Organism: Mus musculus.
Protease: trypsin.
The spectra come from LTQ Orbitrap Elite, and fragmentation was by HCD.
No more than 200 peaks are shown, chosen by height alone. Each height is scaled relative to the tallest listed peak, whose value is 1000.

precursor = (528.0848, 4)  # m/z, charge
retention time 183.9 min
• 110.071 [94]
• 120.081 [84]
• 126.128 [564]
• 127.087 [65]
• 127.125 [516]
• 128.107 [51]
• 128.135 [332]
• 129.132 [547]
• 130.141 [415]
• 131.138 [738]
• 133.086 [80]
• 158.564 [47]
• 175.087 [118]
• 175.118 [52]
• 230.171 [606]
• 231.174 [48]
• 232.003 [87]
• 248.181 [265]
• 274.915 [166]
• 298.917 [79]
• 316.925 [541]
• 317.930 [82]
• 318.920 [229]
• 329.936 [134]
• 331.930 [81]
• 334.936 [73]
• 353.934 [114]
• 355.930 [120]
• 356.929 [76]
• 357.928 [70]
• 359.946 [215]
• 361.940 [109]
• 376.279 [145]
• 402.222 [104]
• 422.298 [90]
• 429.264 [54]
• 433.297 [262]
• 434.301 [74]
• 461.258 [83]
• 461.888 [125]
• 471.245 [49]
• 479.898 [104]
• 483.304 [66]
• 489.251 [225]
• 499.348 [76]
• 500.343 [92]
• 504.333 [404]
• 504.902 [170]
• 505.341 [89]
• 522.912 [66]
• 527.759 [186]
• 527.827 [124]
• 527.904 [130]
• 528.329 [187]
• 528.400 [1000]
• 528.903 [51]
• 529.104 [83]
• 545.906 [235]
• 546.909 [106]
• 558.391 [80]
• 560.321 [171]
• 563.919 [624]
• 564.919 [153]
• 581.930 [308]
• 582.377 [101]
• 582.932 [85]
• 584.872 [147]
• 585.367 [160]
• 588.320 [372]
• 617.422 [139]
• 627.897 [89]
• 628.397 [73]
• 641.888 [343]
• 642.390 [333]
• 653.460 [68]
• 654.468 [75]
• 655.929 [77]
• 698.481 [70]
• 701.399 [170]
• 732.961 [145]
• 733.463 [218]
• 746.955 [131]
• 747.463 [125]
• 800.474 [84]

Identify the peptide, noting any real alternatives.
[+229.1629]-GDSVIVVLRNPLIAGK[+229.1629], 99%

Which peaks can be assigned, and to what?
y1 = 376.28, y2 = 433.30, y3 = 504.33, y4 = 617.42, b2 = 402.22, b3 = 489.25, b4 = 588.32, b5 = 701.40, b6 = 800.47, b9++ = 584.87, b10++ = 641.89, b12++ = 746.96, b3-H2O = 471.25, a3 = 461.26, a4 = 560.32, int(VLRN) = 483.30, whole tag = 230.17, reporter ion = 126.13, reporter ion = 127.13, reporter ion = 128.14, reporter ion = 129.13, reporter ion = 130.14, reporter ion = 131.14, whole tag 13C = 231.17, y2 13C = 434.30, y3 13C = 505.34, b10++ 13C = 642.39, b12++ 13C = 747.46

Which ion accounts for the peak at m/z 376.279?
m/z 376.279 is identified as y1, representing the last residue (K), charge 1+.

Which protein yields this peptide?
Small nuclear ribonucleoprotein Sm D2 (Snrpd2, P62317), residues 103 to 118.